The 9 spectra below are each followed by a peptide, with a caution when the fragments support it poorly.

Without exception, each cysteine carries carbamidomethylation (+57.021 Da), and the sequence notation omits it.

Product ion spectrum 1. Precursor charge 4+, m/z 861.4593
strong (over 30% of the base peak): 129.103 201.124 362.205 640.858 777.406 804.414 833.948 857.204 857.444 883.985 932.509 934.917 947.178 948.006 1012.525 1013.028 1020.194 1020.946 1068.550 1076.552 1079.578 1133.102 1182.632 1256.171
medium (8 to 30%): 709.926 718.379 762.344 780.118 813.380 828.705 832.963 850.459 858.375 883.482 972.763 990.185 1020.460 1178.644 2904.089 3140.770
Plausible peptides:
1) DKQAPRRVITDTGDIVEEQLVFKAEEISQK: 90%
PTMs: none
Share of listed intensity explained: 70%
Identified fragments: 129.103 y1-H2O | 201.124 int. IS | 362.205 y3 | 640.858 b11^2+ | 777.406 b14^2+ | 804.414 y7 | 833.948 b15^2+ | 857.204 p-NH3^4+ | 883.482 b16^2+ | 883.985 b16^2+ M+1 | 932.509 y8 | 947.178 b25^3+ | 948.006 b17^2+ | 990.185 b26^3+ | 1012.525 b18^2+ | 1013.028 b18^2+ M+1 | 1076.552 b19^2+ | 1079.578 y9 | 1133.102 b20^2+ | 1178.644 y10 | 1182.632 b21^2+ | 1256.171 b22^2+

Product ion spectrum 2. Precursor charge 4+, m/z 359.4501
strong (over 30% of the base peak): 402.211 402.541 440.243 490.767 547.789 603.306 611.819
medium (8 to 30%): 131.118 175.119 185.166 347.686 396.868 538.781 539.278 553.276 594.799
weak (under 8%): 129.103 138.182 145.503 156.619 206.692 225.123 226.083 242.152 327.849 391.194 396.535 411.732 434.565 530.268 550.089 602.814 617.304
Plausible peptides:
1) VLQNTGKYRAER: 99%
PTMs: none
Share of listed intensity explained: 60%
Identified fragments: 175.119 y1 | 185.166 a2 | 242.152 int. LQ | 347.686 y5^2+ | 411.732 y6^2+ | 440.243 y7^2+ | 490.767 y8^2+ | 538.781 y9-H2O^2+ | 539.278 b5-NH3 | 547.789 y9^2+ | 602.814 y10-H2O^2+ | 603.306 y10-NH3^2+ | 611.819 y10^2+

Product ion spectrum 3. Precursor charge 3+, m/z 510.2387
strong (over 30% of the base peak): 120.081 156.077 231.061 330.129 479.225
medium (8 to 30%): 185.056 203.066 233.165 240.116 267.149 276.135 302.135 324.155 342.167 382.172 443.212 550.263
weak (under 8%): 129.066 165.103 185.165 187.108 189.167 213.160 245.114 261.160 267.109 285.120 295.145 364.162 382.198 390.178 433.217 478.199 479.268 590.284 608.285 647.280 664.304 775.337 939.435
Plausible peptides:
1) DDVIFFQNAPPEH: 99%
PTMs: none
Share of listed intensity explained: 87%
Identified fragments: 120.081 imm(F) | 156.077 y1 | 185.165 int. VI-CO | 203.066 a2 | 213.160 int. VI | 231.061 b2 | 233.165 int. IF-CO | 240.116 y4^2+ | 261.160 int. IF | 267.109 y2-H2O | 267.149 int. FF-CO | 276.135 int. FQ | 285.120 y2 | 295.145 int. FF | 302.135 a3 | 324.155 int. PPE | 330.129 b3 | 364.162 y3-H2O | 382.172 y3 | 390.178 int. FQN | 443.212 b4 | 479.225 y4 | 550.263 y5 | 590.284 b5 | 647.280 y6-NH3 | 664.304 y6 | 775.337 y7-NH3 | 939.435 y8

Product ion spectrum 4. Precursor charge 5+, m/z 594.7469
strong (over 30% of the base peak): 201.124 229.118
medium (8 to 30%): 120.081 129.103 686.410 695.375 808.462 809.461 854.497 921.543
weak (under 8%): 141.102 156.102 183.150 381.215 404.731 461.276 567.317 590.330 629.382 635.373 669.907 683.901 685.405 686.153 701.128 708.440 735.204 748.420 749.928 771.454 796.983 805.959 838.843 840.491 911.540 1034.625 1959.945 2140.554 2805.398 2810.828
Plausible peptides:
1) DLVEPRLLQYKLQEPILLLGKEKFS: 90%
PTMs: none
Share of listed intensity explained: 56%
Identified fragments: 120.081 imm(F) | 201.124 a2 | 229.118 b2 | 381.215 y3 | 404.731 y7^2+ | 461.276 y8^2+ | 695.375 y6 | 771.454 int. PRLLQY | 808.462 y7 | 921.543 y8 | 1034.625 y9

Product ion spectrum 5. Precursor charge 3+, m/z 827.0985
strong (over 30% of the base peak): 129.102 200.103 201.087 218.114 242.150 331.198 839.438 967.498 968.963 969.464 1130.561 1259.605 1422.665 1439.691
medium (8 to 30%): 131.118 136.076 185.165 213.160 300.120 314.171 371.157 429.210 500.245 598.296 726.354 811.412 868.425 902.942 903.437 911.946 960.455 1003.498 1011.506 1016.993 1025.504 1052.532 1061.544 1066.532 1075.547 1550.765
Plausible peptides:
1) (ac)-ADAAARQLQYEYKANSNLVLQA: 90%
PTMs: acetylation on the N-terminus
Share of listed intensity explained: 85%
Identified fragments: 136.076 imm(Y) | 185.165 int. LV-CO | 200.103 y2-H2O | 201.087 a2 | 213.160 int. LV | 218.114 y2 | 242.150 int. QL | 300.120 b3 | 314.171 y3-NH3 | 331.198 y3 | 371.157 b4 | 429.210 int. NSNL | 598.296 b6 | 726.354 b7 | 839.438 b8 | 868.425 b15^2+ | 902.942 b16-H2O^2+ | 903.437 b16-H2O^2+ M+1 | 911.946 b16^2+ | 960.455 b17-NH3^2+ | 967.498 b9 | 968.963 b17^2+ | 969.464 b17^2+ M+1 | 1016.993 b18-NH3^2+ | 1025.504 b18^2+ | 1066.532 b19-NH3^2+ | 1130.561 b10 | 1259.605 b11 | 1422.665 b12 | 1550.765 b13

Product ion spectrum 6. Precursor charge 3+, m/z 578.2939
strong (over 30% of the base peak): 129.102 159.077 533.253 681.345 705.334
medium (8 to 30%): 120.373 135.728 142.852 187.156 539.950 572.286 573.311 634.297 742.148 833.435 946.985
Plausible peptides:
1) DAGKESPSKKATPTRC: 90%
PTMs: only the fixed ones
Share of listed intensity explained: 57%
Identified fragments: 159.077 a2 | 533.253 y4 | 539.950 y15^3+ | 572.286 p-H2O^3+ | 573.311 y10^2+ | 634.297 y5 | 681.345 y12^2+ | 705.334 y6 | 833.435 y7

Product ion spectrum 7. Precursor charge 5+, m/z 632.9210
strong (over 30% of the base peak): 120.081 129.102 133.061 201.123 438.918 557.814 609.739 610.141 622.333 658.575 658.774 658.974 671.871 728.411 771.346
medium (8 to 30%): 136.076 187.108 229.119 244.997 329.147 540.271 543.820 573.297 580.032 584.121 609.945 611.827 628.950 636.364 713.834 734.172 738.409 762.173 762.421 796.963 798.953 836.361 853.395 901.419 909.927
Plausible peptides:
1) DINTKSKKDNVVIFGLEHSNYINHNFN: 60%
Identified fragments: 120.081 imm(F) | 133.061 y1 | 136.076 imm(Y) | 201.123 a2 | 229.119 b2 | 329.147 int. DNV | 622.333 b11^2+ | 671.871 b12^2+ | 728.411 b13^2+ | 771.346 y13-NH3^2+ | 853.395 y14^2+ | 901.419 y15-NH3^2+ | 909.927 y15^2+

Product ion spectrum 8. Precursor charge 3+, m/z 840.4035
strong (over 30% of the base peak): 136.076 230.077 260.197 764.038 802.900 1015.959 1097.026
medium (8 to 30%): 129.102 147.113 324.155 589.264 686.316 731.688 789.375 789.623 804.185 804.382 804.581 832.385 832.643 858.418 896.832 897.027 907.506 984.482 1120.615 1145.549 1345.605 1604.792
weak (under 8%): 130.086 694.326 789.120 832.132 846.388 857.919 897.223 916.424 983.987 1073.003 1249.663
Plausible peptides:
1) DNPPESFQPEEEGGVAARYADLK: 90%
PTMs: none
Share of listed intensity explained: 64%
Identified fragments: 129.102 y1-H2O | 130.086 y1-NH3 | 136.076 imm(Y) | 147.113 y1 | 230.077 b2 | 260.197 y2 | 324.155 int. PPE | 589.264 int. PESFQ | 686.316 int. PPESFQ | 731.688 y20^3+ | 764.038 y21^3+ | 802.900 y15^2+ | 857.919 y16-H2O^2+ | 858.418 y16-NH3^2+ | 907.506 y8 | 983.987 y18^2+ | 984.482 y18^2+ M+1 | 1097.026 y20^2+ | 1120.615 y11 | 1145.549 y21^2+ | 1249.663 y12 | 1604.792 y15

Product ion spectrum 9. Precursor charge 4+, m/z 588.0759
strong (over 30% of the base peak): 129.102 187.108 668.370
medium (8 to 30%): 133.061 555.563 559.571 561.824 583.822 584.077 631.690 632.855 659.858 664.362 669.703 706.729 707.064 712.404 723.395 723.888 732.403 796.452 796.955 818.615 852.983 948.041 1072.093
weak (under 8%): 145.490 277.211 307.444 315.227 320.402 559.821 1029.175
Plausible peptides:
1) DVKNTSLKQASSKKRQTKTSN: 90%
PTMs: none
Share of listed intensity explained: 55%
Identified fragments: 133.061 y1 | 187.108 a2 | 583.822 p-NH3^4+ | 584.077 p-NH3^4+ M+1 | 631.690 y17^3+ | 632.855 y11^2+ | 659.858 y12-NH3^2+ | 668.370 y12^2+ | 669.703 y18^3+ | 712.404 y19^3+ | 723.395 y13-H2O^2+ | 723.888 y13-NH3^2+ | 732.403 y13^2+ | 796.452 y14^2+ | 796.955 y14^2+ M+1 | 852.983 y15^2+

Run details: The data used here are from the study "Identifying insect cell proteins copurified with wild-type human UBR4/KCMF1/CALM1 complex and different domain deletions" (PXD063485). Material from Trichoplusia ni was analysed. Recorded for this sample: strain: High Five cells; material: purified recombinant human UBR4/KCMF1/CALM1 complex with copurified insect proteins; extract: HisTrap affinity and size-exclusion purification. Proteolytic enzyme: Asp-N. Fragmentation was carried out by HCD, with Orbitrap Exploris 480 as the instrument.